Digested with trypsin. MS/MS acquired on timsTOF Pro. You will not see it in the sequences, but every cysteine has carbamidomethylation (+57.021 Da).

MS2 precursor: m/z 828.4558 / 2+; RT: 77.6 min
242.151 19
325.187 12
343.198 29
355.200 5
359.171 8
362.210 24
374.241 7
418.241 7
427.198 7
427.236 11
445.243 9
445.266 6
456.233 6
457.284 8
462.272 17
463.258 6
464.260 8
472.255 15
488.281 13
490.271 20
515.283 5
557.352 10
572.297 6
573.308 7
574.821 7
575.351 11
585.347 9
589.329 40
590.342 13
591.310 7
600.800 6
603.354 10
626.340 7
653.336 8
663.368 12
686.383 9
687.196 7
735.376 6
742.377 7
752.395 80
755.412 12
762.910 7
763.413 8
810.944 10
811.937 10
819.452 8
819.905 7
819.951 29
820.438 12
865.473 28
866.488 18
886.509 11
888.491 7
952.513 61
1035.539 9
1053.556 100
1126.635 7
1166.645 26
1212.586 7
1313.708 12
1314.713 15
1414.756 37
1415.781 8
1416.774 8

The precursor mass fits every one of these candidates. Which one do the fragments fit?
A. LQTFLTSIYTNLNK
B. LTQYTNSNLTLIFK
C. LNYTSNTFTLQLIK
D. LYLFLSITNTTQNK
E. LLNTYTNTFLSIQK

A - LQTFLTSIYTNLNK.

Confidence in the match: high, 99%
Fragment ions:
| m/z | ion |
|---|---|
| 374.241 | y3 |
| 488.281 | y4 |
| 589.329 | y5 |
| 752.395 | y6 |
| 865.473 | y7 |
| 952.513 | y8 |
| 1053.556 | y9 |
| 1166.645 | y10 |
| 1313.708 | y11 |
| 1414.756 | y12 |
| 242.151 | b2 |
| 343.198 | b3 |
| 490.271 | b4 |
| 603.354 | b5 |
| 572.297 | y5-NH3 |
| 735.376 | y6-NH3 |
| 1035.539 | y9-H2O |
| 574.821 | y10-H2O²⁺ |
| 762.910 | y13-H2O²⁺ |
| 763.413 | y13-NH3²⁺ |
| 325.187 | b3-H2O |
| 472.255 | b4-H2O |
| 585.347 | b5-H2O |
| 686.383 | b6-H2O |
| 886.509 | b8-H2O |
| 462.272 | a4 |
| 819.452 | parent-H2O²⁺ |
| 819.951 | parent-NH3²⁺ |
| 362.210 | int TFL |
| 463.258 | int TFLT |
| 1314.713 | y11 iso1 |